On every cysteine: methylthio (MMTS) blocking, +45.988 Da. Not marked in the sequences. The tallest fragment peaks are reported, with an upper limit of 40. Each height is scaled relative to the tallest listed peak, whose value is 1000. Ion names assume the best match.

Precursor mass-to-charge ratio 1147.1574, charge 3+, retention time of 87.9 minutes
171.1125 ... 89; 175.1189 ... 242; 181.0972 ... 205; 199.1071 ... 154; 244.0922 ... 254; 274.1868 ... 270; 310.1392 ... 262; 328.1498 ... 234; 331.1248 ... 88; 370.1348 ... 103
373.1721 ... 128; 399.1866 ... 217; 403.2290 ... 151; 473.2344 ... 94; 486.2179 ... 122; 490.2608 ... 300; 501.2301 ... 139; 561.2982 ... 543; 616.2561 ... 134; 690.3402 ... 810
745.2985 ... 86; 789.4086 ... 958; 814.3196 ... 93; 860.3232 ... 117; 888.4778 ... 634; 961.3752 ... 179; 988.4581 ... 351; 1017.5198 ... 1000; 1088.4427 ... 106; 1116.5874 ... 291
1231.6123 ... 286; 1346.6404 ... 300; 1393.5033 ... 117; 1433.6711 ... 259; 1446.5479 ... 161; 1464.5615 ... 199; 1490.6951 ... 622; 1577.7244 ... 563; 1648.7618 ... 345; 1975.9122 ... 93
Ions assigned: 1017.5198 is y9; 789.4086 is y7; 690.3402 is y6; 888.4778 is y8; 1490.6951 is y14; 1577.7244 is y15; 561.2982 is y5; 988.4581 is y19^2; 1648.7618 is y16; 490.2608 is y4; 1346.6404 is y12; 1116.5874 is y10; 1231.6123 is y11; 274.1868 is y2; 310.1392 is internal-PTE-18; 1433.6711 is y13; 244.0922 is b2; 175.1189 is y1; 328.1498 is internal-PTE; 399.1866 is internal-APTE; 181.0972 is internal-PT-18; 1464.5615 is b14; 961.3752 is b9; 1446.5479 is b14-18; 199.1071 is internal-PT; 403.2290 is y3; 501.2301 is b5; 616.2561 is b6; 373.1721 is internal-SGLD; 486.2179 is internal-PTEAS; 370.1348 is b4-18; 473.2344 is y4-17; 814.3196 is b8-18; 1975.9122 is y19; 171.1125 is internal-GL; 331.1248 is b3
Top hit: DQSGLDSEESTEDAPTEASGSDDVEVVEASEVR (confidence 0.99)
Mods: none | Chemical formula: C136H215N37O67 | Precursor error: -1.5 ppm | Cleavages seen: 22 of 32 | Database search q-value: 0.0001 | Order not shown by the fragments: D1-Q2, G4-L5, S7-E9, S10-A14, P15-E17

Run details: Sampled organism(s): Marchantia polymorpha. Protease for the digest: trypsin. How were the spectra acquired? On Orbitrap Exploris 480, using HCD.